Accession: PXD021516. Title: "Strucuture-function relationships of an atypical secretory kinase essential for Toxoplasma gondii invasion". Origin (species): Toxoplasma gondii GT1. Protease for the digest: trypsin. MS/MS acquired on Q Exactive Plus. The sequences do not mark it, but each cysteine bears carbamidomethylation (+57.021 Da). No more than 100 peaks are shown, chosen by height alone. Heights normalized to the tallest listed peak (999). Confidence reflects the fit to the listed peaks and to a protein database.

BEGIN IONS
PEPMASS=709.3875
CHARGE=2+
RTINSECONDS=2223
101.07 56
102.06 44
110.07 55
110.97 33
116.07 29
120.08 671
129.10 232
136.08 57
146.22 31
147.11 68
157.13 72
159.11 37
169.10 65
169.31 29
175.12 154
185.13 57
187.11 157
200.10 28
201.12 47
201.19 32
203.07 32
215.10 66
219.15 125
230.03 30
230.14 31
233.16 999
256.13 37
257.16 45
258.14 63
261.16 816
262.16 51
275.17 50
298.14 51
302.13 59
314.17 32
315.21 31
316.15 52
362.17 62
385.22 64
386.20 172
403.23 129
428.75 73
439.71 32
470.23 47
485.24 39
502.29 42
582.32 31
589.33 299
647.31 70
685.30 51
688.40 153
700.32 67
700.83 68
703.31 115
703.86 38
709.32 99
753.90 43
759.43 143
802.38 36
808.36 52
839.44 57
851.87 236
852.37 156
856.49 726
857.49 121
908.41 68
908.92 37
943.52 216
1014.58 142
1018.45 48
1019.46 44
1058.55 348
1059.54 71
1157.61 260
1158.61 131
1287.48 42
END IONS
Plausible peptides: {"LFVDSPAVSVQQK": "99%"}
Modifications: none; Error: -0.6 ppm; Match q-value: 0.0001; Protein's organism: Toxoplasma gondii; Observed mass: 1416.760 Da; Order taken from the database: L1-F2
Fragment ions:
233.16,a2
261.16,b2
856.49,y8
120.08,Imm-F
1058.55,y10
589.33,y5
1157.61,y11
129.10,y1-H2O
943.52,y9
386.20,y3-NH3
187.11,VS internal
688.40,y6
759.43,y7
1158.61,y11 isotope
403.23,y3
857.49,y8 isotope
428.75,y8 2+
147.11,y1
215.10,VD internal
169.10,PA internal
385.22,y3-H2O
258.14,y2-NH3
362.17,FVD internal
302.13,VDS internal
101.07,Imm-Q
262.16,b2 isotope
275.17,y2
257.16,y2-H2O
502.29,y4
256.13,SPA internal
159.11,VS-CO internal
203.07,DS internal
582.32,PAVSVQ internal